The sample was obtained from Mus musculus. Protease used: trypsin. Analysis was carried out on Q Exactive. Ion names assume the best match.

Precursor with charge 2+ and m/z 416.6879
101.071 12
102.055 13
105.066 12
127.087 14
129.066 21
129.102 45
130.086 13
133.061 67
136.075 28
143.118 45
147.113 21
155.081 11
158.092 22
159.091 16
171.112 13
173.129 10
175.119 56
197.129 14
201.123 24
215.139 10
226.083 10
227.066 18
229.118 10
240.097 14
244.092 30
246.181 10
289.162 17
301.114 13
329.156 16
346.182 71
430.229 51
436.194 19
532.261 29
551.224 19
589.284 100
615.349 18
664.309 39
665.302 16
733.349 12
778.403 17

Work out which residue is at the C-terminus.
Arginine, symbol R.

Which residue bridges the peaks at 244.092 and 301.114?
The spacing comes out at 57.022. That corresponds to glycine (G), residue mass 57.021.

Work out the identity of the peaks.
175.119: y1, 289.162: y3, 346.182: y4, 532.261: y5, 589.284: y6, 244.092: b2, 301.114: b3, 158.092: y1-NH3, 329.156: y4-NH3, 226.083: b2-H2O, 227.066: b2-NH3, 101.071: immonium Q, 159.091: immonium W

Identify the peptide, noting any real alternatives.
DQGWGGGR
Match confidence: near certain, 98%

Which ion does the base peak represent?
It is y6 at m/z 589.284: the last 6 residues (GWGGGR), charge 1+.

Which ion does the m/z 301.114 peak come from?
The annotation at m/z 301.114 is b3, which stands for the first 3 residues (DQG), charge 1+.

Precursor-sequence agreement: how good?
m/z (calc) = 416.6885; error = -1.3 ppm.